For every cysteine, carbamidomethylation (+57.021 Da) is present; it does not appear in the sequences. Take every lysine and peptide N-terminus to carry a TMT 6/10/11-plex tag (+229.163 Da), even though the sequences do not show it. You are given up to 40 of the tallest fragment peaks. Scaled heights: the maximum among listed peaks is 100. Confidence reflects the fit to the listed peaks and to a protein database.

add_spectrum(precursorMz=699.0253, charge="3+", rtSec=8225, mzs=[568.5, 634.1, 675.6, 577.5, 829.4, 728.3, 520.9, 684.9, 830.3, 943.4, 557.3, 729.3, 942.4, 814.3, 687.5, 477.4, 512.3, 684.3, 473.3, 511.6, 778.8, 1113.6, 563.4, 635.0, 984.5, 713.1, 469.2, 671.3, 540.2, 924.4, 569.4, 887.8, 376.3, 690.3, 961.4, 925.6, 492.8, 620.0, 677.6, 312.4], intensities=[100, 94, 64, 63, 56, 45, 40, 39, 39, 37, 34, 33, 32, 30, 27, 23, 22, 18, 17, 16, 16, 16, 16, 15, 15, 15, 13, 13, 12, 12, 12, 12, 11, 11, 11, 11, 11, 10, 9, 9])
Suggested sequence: QHQAGSDSLLTGMAFFR
Confidence: 99%
Formula: C89[13C]4H144N25[15N]O27S
Precursor error: +1.0 ppm
Protein: CCR4-NOT transcription complex subunit 8 (CNOT8, Q9UFF9)
Position in protein: 224-240
Taxon: Homo sapiens
Measured neutral mass: 2094.054 Da
Order not fixed by the main ion series: Q1-Q3, A4-G5, S6-D7
Assignments: 312.4: b3^2, 376.3: b5^2, 469.2: y3, 477.4: b7^2, 520.9: b8^2, 540.2: y4, 568.5: b9-H2O^2, 577.5: b9^2, 634.1: b10^2, 671.3: y5, 684.3: b11^2, 713.1: b12^2, 728.3: y6, 778.8: b13^2, 814.3: b14^2, 829.4: y7, 887.8: b15^2, 942.4: y8, 961.4: b16^2

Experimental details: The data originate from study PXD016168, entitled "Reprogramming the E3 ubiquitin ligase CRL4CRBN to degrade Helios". Origin (species): Homo sapiens. Sample conditions: run type: fraction series; strain: Jurkat; material: cells; health: T-cell acute lymphoblastic leukemia cell line; time: 4 hours; tmt channels: vehicle (DMSO) x3, ALV1 1 µM, ALV2 1 µM; fraction: 6. Proteins were cut into peptides with trypsin. Tandem mass spectra were obtained on Orbitrap Fusion Lumos by means of CID fragmentation. Fragment m/z values are accurate only to about 0.5.